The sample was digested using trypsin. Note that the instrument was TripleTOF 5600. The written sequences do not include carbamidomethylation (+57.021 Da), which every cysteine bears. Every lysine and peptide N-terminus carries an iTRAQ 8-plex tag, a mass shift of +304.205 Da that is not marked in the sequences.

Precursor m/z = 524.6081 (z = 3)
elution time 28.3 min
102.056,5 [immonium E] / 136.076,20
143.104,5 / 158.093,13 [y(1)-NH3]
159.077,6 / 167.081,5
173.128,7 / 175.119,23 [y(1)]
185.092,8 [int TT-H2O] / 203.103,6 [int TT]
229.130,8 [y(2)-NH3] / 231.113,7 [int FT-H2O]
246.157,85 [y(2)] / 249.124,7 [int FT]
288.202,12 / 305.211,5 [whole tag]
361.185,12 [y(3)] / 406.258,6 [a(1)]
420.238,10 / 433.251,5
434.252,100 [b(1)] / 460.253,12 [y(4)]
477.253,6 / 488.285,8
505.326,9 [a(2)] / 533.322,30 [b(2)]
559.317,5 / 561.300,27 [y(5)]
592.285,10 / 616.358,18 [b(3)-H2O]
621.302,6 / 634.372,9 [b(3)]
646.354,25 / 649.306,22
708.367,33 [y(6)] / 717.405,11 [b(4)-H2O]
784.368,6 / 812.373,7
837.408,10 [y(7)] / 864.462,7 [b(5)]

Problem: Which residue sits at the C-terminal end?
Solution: Arginine, i.e. R.

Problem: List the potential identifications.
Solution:
  EVTTEFTVDAR, secure, 99%

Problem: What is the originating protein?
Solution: Calponin-homology (CH) domain-containing protein (FLNC, A0ABI7X0H7), residues 1290 to 1300.